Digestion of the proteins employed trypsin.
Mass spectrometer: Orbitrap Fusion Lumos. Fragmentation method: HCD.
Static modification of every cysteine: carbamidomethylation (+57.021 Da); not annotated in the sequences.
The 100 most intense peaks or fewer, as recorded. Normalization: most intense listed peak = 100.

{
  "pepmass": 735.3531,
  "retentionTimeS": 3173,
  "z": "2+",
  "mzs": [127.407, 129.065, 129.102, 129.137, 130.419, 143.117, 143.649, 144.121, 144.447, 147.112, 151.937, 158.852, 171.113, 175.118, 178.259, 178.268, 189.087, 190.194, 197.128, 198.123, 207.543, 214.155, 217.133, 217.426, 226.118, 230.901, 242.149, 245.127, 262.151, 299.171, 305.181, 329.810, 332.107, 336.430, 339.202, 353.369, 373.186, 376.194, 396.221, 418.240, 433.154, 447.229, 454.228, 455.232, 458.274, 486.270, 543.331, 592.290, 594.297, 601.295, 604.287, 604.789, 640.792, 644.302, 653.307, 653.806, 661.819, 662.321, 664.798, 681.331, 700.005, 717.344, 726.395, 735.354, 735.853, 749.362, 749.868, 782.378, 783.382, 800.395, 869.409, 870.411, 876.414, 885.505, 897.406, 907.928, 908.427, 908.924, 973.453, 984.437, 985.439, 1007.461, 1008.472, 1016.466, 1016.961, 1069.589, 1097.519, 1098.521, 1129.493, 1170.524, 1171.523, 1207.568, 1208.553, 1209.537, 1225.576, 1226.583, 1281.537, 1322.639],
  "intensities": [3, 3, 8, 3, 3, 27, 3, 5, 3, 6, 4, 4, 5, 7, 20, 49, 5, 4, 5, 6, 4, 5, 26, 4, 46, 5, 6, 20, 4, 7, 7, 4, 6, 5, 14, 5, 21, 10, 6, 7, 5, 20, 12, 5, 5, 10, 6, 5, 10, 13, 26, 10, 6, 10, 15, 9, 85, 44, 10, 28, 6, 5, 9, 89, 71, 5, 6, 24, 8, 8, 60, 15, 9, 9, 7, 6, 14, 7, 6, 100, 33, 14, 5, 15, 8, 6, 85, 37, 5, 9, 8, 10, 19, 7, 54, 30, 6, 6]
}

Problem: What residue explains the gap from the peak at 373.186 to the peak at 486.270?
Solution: The distance between the peaks is 113.084, which fits the residue mass of leucine or isoleucine (L/I), 113.084.

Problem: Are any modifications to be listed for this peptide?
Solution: Negative.

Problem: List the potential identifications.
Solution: FPQLCKFCDVR, probability 0.99

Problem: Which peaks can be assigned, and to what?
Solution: y7 (984.437), p++ (735.354), y10++ (661.819), y8 (1097.519), p++ M+1 (735.853), y9 (1225.576), internal PQ (226.118), y10++ M+1 (662.321), y8 M+1 (1098.521), y7 M+1 (985.439), y9 M+1 (1226.583), a2 (217.133), y9-H2O++ (604.287), b3 (373.186), b2 (245.127), y9-NH3 (1208.553), y10-NH3++ (653.307), internal PQL (339.202), y9-H2O (1207.568), b4 (486.270), y9-H2O++ M+1 (604.789), y10-NH3++ M+1 (653.806), y1 (175.118), y10 (1322.639), internal PQ-CO (198.123), internal QL (242.149), internal QL-CO (214.155), a4 (458.274)